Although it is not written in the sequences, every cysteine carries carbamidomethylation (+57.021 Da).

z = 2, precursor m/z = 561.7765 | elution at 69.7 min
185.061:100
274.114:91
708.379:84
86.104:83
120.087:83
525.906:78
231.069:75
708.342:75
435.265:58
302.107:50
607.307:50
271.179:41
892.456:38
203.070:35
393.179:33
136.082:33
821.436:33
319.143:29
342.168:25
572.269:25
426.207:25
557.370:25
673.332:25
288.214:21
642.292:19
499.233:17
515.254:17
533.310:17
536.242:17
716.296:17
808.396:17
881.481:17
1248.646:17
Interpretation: DDAITGDFLR (99%)
PTMs: none
Chemical formula: C48H75N13O18
Monoisotopic mass: 1121.5353 Da
Precursor error: +2.8 ppm
Explained intensity: 42%
Cleavages seen: 6 of 9
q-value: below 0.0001
Residues the ladder does not order: G6-D7, L9-R10
Interpreted peaks:
a3: 274.114
y6: 708.379
b2: 231.069
y3: 435.265
b3: 302.107
y5: 607.307
y2-17: 271.179
y8: 892.456
a2: 203.070
y7: 821.436
y2: 288.214

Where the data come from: Sample conditions: organism: Helicobacter pylori. Protease: trypsin.